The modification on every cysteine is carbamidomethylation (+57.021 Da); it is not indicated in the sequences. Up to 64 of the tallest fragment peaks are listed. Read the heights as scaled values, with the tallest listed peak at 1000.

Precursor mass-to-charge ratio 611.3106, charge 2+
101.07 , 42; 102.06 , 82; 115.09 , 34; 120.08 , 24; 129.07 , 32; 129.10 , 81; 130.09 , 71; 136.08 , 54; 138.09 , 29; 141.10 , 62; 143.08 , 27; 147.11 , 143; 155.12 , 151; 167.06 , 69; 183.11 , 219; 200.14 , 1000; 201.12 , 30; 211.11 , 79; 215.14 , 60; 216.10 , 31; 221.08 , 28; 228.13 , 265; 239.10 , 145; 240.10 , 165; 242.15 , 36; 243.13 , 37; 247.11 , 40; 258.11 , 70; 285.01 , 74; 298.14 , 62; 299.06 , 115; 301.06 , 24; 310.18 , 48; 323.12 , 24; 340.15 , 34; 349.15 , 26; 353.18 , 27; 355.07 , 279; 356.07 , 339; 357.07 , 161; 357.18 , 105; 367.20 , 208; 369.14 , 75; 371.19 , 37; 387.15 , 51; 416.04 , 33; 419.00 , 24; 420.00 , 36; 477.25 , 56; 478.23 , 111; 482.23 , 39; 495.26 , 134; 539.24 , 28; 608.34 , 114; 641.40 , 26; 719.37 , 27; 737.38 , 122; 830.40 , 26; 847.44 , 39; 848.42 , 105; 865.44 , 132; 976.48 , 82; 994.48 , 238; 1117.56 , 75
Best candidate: NLEQEIQGYK
ID confidence: 0.99
Theoretical neutral mass: 1220.6037 Da
Error: +2.4 ppm
Share of listed intensity explained: 63%
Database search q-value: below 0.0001
Order not fixed by the main ion series: N1-L2
Interpreted peaks:
147.11: y1 +K
310.18: y2 +Y
367.20: y3 +G
495.26: y4 +Q
608.34: y5 +I
737.38: y6 +E
865.44: y7 +Q
994.48: y8 +E
228.13: b2 +NL
357.18: b3 +E
129.10: y1-H2O
130.09: y1-NH3
477.25: y4-H2O
478.23: y4-NH3
719.37: y6-H2O
847.44: y7-H2O
848.42: y7-NH3
976.48: y8-H2O
211.11: b2-NH3
340.15: b3-NH3
200.14: a2
215.14: int(LE-CO)
240.10: int(EQ-H2O)
242.15: int(IQ)
243.13: int(LE)
258.11: int(EQ)
349.15: int(QGY)
353.18: int(LEQ-H2O)
369.14: int(EQE-H2O)
371.19: int(LEQ)
387.15: int(EQE)
101.07: immonium Q
102.06: immonium E
136.08: immonium Y

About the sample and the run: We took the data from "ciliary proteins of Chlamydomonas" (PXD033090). Sample source (organism): Chlamydomonas reinhardtii. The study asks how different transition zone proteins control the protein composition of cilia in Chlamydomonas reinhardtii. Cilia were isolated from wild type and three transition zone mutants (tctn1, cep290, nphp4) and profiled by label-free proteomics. Experimental condition: strain: 21gr (CC-1690, mt+); genotype: wild type; material: cilia. Protein cleavage by trypsin. These are HCD spectra acquired on Q Exactive HF.